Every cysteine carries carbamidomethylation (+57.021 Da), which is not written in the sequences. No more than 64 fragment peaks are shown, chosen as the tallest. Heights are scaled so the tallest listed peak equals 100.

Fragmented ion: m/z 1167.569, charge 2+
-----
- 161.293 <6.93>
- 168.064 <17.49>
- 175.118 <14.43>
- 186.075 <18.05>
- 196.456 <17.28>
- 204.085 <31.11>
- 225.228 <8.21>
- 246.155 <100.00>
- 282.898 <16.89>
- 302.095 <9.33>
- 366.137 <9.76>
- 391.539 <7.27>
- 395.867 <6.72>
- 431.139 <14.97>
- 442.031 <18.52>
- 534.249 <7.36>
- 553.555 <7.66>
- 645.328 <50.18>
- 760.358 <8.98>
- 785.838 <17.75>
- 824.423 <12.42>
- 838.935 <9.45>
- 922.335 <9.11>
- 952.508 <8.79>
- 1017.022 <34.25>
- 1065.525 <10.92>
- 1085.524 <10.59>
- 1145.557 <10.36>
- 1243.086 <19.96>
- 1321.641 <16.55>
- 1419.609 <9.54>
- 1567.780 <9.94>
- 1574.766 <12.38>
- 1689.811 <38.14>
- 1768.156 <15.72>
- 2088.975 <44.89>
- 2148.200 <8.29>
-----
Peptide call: (+42.01)-SGDELNPAAVPRPVEDVQGDAR
Match confidence: probable, 90%
Modifications: acetylation on the N-terminus
Chemical formula: C97H156N30O37
Theoretical neutral mass: 2333.1248 Da
Intensity explained: 57%
Backbone bonds with an ion: 8 of 21
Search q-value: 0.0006
Protein match: Platelet-activating factor acetylhydrolase IB subunit alpha2 (PAFAH1B2, A0A671X4V7)
Protein positions: 2-23
Taxon: Sparus aurata
Observed mass: 2333.123 Da
Order not shown by the fragments: S1-D3, L5-N6, P7-R12, P13-E15, V17-D20
Peak labels:
-----
- 161.293 <6.93> = none
- 168.064 <17.49> = none
- 175.118 <14.43> = y1
- 186.075 <18.05> = none
- 196.456 <17.28> = none
- 204.085 <31.11> = none
- 225.228 <8.21> = none
- 246.155 <100.00> = y2
- 282.898 <16.89> = none
- 302.095 <9.33> = b3
- 366.137 <9.76> = none
- 391.539 <7.27> = none
- 395.867 <6.72> = none
- 431.139 <14.97> = b4
- 442.031 <18.52> = none
- 534.249 <7.36> = none
- 553.555 <7.66> = none
- 645.328 <50.18> = y6
- 760.358 <8.98> = y7
- 785.838 <17.75> = none
- 824.423 <12.42> = none
- 838.935 <9.45> = y16++
- 922.335 <9.11> = none
- 952.508 <8.79> = y18++
- 1017.022 <34.25> = y19++
- 1065.525 <10.92> = y20-H2O++
- 1085.524 <10.59> = y10
- 1145.557 <10.36> = none
- 1243.086 <19.96> = none
- 1321.641 <16.55> = y12-NH3
- 1419.609 <9.54> = none
- 1567.780 <9.94> = none
- 1574.766 <12.38> = b15
- 1689.811 <38.14> = b16
- 1768.156 <15.72> = none
- 2088.975 <44.89> = b20
- 2148.200 <8.29> = none
-----

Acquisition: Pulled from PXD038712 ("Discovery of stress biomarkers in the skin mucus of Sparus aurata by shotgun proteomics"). The sample comes from Sparus aurata. Recorded for this sample: material: skin mucus; treatment: hypoxia. enzyme=trypsin. MS/MS acquired on Q Exactive.